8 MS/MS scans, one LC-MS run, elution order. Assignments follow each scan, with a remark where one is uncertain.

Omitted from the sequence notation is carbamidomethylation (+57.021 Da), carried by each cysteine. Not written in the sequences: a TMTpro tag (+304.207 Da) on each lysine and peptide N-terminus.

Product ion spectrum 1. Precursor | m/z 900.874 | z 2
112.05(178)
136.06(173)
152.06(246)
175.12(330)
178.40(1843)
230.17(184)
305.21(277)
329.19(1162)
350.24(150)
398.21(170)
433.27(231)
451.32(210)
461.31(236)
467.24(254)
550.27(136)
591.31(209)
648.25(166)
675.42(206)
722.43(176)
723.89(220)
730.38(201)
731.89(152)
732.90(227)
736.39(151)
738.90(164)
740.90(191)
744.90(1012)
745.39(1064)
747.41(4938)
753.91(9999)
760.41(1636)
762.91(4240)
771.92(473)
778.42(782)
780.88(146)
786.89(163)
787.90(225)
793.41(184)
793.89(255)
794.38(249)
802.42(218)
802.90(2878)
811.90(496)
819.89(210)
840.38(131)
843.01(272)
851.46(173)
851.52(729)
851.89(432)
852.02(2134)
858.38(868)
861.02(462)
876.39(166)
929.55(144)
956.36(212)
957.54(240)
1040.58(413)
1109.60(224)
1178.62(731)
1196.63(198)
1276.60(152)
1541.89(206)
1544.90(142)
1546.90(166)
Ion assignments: 175.12 -> y_1, 305.21 -> intact tag, 329.19 -> y_3, 398.21 -> y_4-H3PO4, 461.31 -> b_1, 730.38 -> b_4-NH3, 747.41 -> b_4, 851.89 -> p-H3PO4^2, 929.55 -> a_6, 956.36 -> y_8-H3PO4, 957.54 -> b_6, 1040.58 -> b_7-H3PO4
Sequences that fit: {"RGNDPLT[Phospho]S[Phospho]S[Phospho]PGR": "99%"}
Share of listed intensity explained: 19% | Source protein: DNA replication licensing factor MCM2 (MCM2, P49736) | Position in protein: 19-30 | Protein's organism: Homo sapiens | Observed mass: 1799.733 Da

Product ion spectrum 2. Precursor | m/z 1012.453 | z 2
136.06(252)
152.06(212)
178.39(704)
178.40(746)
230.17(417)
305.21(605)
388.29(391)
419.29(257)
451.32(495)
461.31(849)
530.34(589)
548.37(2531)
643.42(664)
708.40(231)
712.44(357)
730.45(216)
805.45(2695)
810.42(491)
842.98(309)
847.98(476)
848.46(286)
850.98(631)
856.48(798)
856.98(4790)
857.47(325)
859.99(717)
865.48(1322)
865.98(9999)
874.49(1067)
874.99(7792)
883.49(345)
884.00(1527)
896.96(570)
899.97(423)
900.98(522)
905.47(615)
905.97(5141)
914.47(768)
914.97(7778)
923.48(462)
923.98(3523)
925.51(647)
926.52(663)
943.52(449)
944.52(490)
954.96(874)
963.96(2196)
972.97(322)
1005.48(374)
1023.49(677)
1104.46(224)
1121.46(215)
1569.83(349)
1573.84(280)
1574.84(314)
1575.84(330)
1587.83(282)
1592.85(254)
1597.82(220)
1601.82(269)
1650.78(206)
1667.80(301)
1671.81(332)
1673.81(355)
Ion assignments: 305.21 -> intact tag, 451.32 -> y_1, 461.31 -> b_1, 530.34 -> b_2-H3PO4, 548.37 -> y_2, 643.42 -> b_3-H3PO4, 708.40 -> y_3, 730.45 -> b_4-H3PO4, 805.45 -> y_4, 810.42 -> b_4-H2O, 1121.46 -> b_7-H3PO4
Sequences that fit: {"RS[Phospho]LSGS[Phospho]S[Phospho]PCPK": "75%", "RS[Phospho]LS[Phospho]GSS[Phospho]PCPK": "5%", "RSLS[Phospho]GS[Phospho]S[Phospho]PCPK": "5%"}
The doubt is over which residue is modified.
Source protein: Serine/arginine repetitive matrix protein 2 (SRRM2, Q9UQ35) | Position in protein: 777-787 | Protein's organism: Homo sapiens | Observed mass: 2022.891 Da

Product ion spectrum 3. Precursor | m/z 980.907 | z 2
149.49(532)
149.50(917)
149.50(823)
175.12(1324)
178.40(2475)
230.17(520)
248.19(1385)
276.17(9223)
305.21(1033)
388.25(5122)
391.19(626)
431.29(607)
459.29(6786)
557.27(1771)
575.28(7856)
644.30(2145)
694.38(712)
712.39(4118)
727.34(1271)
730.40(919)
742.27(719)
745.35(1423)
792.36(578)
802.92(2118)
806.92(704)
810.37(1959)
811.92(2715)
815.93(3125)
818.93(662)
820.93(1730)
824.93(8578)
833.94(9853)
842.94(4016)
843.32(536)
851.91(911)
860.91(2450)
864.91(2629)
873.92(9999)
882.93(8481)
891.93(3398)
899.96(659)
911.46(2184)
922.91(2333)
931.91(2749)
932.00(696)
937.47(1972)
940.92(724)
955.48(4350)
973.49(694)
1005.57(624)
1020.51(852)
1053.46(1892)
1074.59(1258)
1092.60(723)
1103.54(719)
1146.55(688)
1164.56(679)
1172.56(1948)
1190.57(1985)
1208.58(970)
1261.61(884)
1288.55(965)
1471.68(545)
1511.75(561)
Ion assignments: 175.12 -> y_1, 276.17 -> y_2, 305.21 -> intact tag, 391.19 -> y_3, 459.29 -> b_2-H3PO4, 557.27 -> b_2, 575.28 -> y_5, 644.30 -> y_6-H3PO4, 742.27 -> y_6, 745.35 -> y_7-H3PO4, 810.37 -> b_5-H3PO4, 843.32 -> y_7, 931.91 -> p-H3PO4^2, 955.48 -> y_9-H3PO4, 1020.51 -> b_7-H3PO4, 1053.46 -> y_9, 1288.55 -> b_9-H3PO4
Sequences that fit: {"T[Phospho]APSS[Phospho]PLTS[Phospho]PSDTR": "85%", "T[Phospho]APS[Phospho]SPLTS[Phospho]PSDTR": "5%"}
The doubt is over which residue is modified.
Share of listed intensity explained: 31% | Source protein: Testis-expressed protein 2 (TEX2, Q8IWB9) | Position in protein: 262-275 | Protein's organism: Homo sapiens | Observed mass: 1959.799 Da

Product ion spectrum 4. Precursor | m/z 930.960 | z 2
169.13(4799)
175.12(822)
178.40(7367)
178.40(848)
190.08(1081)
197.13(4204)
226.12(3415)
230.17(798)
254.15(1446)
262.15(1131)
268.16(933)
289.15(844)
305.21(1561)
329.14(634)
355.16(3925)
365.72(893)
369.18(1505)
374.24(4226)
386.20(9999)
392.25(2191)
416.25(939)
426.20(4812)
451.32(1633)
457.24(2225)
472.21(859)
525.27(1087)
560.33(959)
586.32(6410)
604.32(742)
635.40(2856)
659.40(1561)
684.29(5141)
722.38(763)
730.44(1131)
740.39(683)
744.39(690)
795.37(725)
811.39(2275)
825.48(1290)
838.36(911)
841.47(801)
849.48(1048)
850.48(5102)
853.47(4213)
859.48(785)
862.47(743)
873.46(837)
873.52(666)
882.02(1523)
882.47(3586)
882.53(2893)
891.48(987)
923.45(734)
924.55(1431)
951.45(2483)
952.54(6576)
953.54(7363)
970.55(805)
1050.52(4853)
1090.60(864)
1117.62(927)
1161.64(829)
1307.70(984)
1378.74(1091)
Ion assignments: 190.08 -> y_2, 254.15 -> int(PVG), 268.16 -> int(PGI), 289.15 -> y_3, 305.21 -> intact tag, 329.14 -> int(QEA), 355.16 -> int(PQE), 369.18 -> y_4-NH3, 386.20 -> y_4, 426.20 -> int(PQEA), 457.24 -> y_5, 472.21 -> b_1, 586.32 -> b_3-H3PO4, 684.29 -> b_3, 740.39 -> b_5-H3PO4, 811.39 -> y_8, 838.36 -> b_5, 853.47 -> b_6-H3PO4, 923.45 -> a_6, 951.45 -> b_6, 952.54 -> b_7-H3PO4, 953.54 -> b_7-H3PO4 M+1, 1050.52 -> b_7
Sequences that fit: {"S[Phospho]PDPGIVPQEAPVGN": "99%"}
Share of listed intensity explained: 50% | Source protein: Protein transport protein Sec16A (SEC16A, O15027) | Position in protein: 2022-2036 | Protein's organism: Homo sapiens | Observed mass: 1859.905 Da

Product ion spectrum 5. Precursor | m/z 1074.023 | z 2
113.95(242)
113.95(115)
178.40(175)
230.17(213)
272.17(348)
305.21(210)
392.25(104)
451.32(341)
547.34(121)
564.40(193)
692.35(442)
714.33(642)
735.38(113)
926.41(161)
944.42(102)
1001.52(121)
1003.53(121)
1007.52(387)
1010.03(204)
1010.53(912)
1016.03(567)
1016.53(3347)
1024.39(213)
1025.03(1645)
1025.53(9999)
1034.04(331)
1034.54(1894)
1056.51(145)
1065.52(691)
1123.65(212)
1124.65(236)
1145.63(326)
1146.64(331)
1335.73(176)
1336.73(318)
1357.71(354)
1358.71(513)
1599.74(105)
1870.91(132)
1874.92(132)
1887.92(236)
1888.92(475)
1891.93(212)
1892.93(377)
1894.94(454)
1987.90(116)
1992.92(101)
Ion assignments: nothing assigned
Sequences that fit: no peptide assigned
Observed mass: 2146.031 Da

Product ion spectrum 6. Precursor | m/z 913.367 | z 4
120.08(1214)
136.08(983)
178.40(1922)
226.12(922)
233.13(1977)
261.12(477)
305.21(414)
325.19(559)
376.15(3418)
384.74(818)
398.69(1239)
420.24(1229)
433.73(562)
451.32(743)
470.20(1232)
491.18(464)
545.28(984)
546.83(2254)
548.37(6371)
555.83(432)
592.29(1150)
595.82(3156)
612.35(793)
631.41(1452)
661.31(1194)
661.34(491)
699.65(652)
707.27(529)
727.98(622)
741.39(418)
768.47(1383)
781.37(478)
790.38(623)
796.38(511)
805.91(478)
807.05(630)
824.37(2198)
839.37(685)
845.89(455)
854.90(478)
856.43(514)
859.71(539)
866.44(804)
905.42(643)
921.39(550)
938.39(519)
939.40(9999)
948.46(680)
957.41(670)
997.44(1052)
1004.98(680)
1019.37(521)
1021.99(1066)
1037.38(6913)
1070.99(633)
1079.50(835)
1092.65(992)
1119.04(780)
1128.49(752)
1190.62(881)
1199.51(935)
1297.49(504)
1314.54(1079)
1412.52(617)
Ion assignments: 120.08 -> Imm-F, 136.08 -> Imm-Y, 226.12 -> int(PQ), 233.13 -> int(PY-CO), 261.12 -> int(PY), 305.21 -> intact tag, 325.19 -> int(PQV), 376.15 -> int(YDP), 384.74 -> y_4-H3PO4^2, 420.24 -> b_1, 433.73 -> y_4^2, 451.32 -> y_1, 491.18 -> int(DPYD), 546.83 -> y_7-H3PO4^2, 548.37 -> y_2, 592.29 -> b_3, 595.82 -> y_7^2, 612.35 -> y_8-H3PO4^2, 631.41 -> y_3-H3PO4, 661.31 -> b_4-H3PO4, 661.34 -> y_8^2, 741.39 -> y_10-H3PO4^2, 768.47 -> y_4-H3PO4, 781.37 -> y_10-H2O^2, 790.38 -> y_10^2, 805.91 -> y_11-H3PO4^2, 824.37 -> b_5-H3PO4, 845.89 -> y_11-H2O^2, 854.90 -> y_11^2, 856.43 -> y_12-H3PO4^2, 866.44 -> y_4, 905.42 -> y_12^2, 939.40 -> b_6-H3PO4, 997.44 -> y_14-H3PO4^2, 1019.37 -> b_6-H2O, 1037.38 -> b_6, 1070.99 -> y_15-H3PO4^2, 1092.65 -> y_7-H3PO4, 1128.49 -> y_16-H3PO4^2, 1190.62 -> y_7, 1199.51 -> b_8-H3PO4, 1297.49 -> b_8, 1314.54 -> b_9-H3PO4, 1412.52 -> b_9
Sequences that fit: {"DGDS[Phospho]YDPYDFS[Phospho]DTEEEMPQVHT[Phospho]PK": "98%"}
Share of listed intensity explained: 80% | Source protein: DNA replication licensing factor MCM3 (MCM3, P25205) | Position in protein: 701-724 | Protein's organism: Homo sapiens | Observed mass: 3649.439 Da

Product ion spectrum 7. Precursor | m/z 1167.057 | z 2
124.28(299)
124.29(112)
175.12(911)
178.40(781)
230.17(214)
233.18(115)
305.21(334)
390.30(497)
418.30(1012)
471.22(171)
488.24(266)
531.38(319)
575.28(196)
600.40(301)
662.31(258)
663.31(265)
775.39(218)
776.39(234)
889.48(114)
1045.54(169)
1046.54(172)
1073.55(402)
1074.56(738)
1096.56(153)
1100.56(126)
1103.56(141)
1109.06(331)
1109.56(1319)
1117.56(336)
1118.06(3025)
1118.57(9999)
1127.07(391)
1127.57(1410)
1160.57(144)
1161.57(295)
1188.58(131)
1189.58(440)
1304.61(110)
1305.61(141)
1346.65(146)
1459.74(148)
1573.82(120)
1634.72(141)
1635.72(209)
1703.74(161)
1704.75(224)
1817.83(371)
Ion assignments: 175.12 -> y_1, 305.21 -> intact tag, 390.30 -> a_1, 418.30 -> b_1, 471.22 -> y_4-NH3, 488.24 -> y_4, 531.38 -> b_2, 575.28 -> y_5, 600.40 -> b_3-H3PO4, 662.31 -> y_6, 663.31 -> y_6 M+1, 775.39 -> y_7, 776.39 -> y_7 M+1, 1045.54 -> b_7-H3PO4, 1046.54 -> b_7-H3PO4 M+1, 1073.55 -> y_10, 1074.56 -> y_10 M+1, 1160.57 -> b_8-H3PO4, 1161.57 -> b_8-H3PO4 M+1, 1188.58 -> y_11, 1189.58 -> y_11 M+1
Sequences that fit: {"LLS[Phospho]SNEDDANILSSPTDR with an M+2 precursor": "70%", "LLSS[Phospho]NEDDANILSSPTDR with an M+2 precursor": "20%", "LLSS[Phospho]NEDDAN[Deamidated]ILSSPTDR with an M+1 precursor": "5%"}
Source protein: Mediator of RNA polymerase II transcription subunit 24 (MED24, O75448) | Position in protein: 860-877 | Protein's organism: Homo sapiens | Observed mass: 2332.099 Da (M+2 peak)

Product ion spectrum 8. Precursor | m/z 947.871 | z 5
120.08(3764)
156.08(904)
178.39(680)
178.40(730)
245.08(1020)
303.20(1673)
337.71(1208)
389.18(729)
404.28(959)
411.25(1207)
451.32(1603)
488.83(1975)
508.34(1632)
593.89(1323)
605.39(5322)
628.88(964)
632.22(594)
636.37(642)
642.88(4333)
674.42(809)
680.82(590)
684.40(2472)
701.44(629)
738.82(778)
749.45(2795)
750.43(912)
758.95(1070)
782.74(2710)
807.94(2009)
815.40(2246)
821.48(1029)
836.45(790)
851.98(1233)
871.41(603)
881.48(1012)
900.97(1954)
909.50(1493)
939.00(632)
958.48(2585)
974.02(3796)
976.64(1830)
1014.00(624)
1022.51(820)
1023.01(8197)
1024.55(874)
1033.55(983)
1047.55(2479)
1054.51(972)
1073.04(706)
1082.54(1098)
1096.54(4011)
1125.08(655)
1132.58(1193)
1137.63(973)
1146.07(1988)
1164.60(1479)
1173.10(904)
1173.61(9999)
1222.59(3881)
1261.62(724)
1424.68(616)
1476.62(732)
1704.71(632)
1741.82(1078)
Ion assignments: 120.08 -> Imm-F, 245.08 -> int(ED), 303.20 -> y_3^2, 337.71 -> y_4-H3PO4^2, 404.28 -> b_1, 411.25 -> y_5-H3PO4^2, 451.32 -> y_1, 488.83 -> b_4-H3PO4^2, 508.34 -> y_2, 593.89 -> b_6-H3PO4^2, 605.39 -> y_3, 642.88 -> b_6^2, 674.42 -> y_4-H3PO4, 684.40 -> b_7-H2O^2, 701.44 -> b_8-H3PO4^2, 750.43 -> b_8^2, 758.95 -> b_9-H3PO4^2, 807.94 -> b_9^2, 815.40 -> y_16^3, 821.48 -> y_5-H3PO4, 836.45 -> b_10^2, 851.98 -> b_11-H3PO4^2, 881.48 -> y_10-H3PO4^2, 900.97 -> b_11^2, 909.50 -> b_12-H3PO4^2, 939.00 -> y_11-H3PO4^2, 958.48 -> b_12^2, 974.02 -> b_13-H3PO4^2, 976.64 -> b_4-H3PO4, 1014.00 -> b_13-H2O^2, 1023.01 -> b_13^2, 1047.55 -> b_14-H3PO4^2, 1073.04 -> y_13^2, 1096.54 -> b_14^2, 1125.08 -> y_15-H3PO4^2, 1146.07 -> b_15^2, 1173.61 -> y_16-H3PO4^2, 1222.59 -> y_16^2
Sequences that fit: {"VKAS[Phospho]PITNDGEDEFVPSDGLDKDEYTFS[Phospho]PGK with an M+1 precursor": "99%"}
Share of listed intensity explained: 77% | Source protein: DNA topoisomerase 2-beta (TOP2B, Q02880) | Position in protein: 1397-1427 | Protein's organism: Homo sapiens | Observed mass: 4734.319 Da (M+1 peak)

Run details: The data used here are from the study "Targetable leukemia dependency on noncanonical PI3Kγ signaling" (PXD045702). Sample species: Homo sapiens. Digested with trypsin. Instrument: Orbitrap Fusion Lumos, HCD.